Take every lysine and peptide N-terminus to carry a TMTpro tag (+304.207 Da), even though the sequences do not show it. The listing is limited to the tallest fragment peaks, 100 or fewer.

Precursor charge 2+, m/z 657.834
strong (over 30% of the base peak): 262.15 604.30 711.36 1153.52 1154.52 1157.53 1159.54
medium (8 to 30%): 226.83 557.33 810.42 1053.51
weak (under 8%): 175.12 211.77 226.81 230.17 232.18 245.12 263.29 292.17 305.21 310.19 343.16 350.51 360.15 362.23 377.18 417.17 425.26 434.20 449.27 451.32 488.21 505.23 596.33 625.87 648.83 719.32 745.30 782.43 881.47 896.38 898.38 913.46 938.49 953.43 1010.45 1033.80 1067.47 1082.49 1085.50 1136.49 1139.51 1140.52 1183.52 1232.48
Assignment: GSFDVAGDSR
Estimated confidence: high, 99%
Alternative assignments: none in contention
Formula: C49[13C]7H88N14[15N]2O20
Calculated monoisotopic mass: 1313.6536 Da
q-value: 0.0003
Protein's organism: Bdellovibrio bacteriovorus
Precursor neutral mass: 1313.653 Da
Ions assigned: [(262.15, "y2"), (604.30, "y6"), (711.36, "b4"), (1053.51, "b8"), (810.42, "b5"), (175.12, "y1"), (881.47, "b6"), (505.23, "y5"), (245.12, "y2-NH3"), (449.27, "b2"), (362.23, "b1"), (305.21, "cleaved tag"), (648.83, "prec-H2O^2+"), (953.43, "y9"), (596.33, "b3"), (417.17, "y4-NH3"), (938.49, "b7"), (360.15, "y3-NH3"), (377.18, "y3"), (488.21, "y5-NH3"), (434.20, "y4"), (782.43, "a5"), (343.16, "int. DVAG")]

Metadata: The sample derives from Bdellovibrio bacteriovorus HD100. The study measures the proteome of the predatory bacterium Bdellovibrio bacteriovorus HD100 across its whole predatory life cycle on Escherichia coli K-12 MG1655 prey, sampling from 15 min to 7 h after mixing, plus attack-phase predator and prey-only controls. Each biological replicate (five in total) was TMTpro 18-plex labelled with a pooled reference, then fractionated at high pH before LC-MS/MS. Recorded for this sample: strain: HD100 and K-12 MG1655; material: cell pellet; genotype: wild type; medium: Ca/HEPES buffer. Digestion enzyme: trypsin. MS/MS acquired on Orbitrap Fusion Lumos.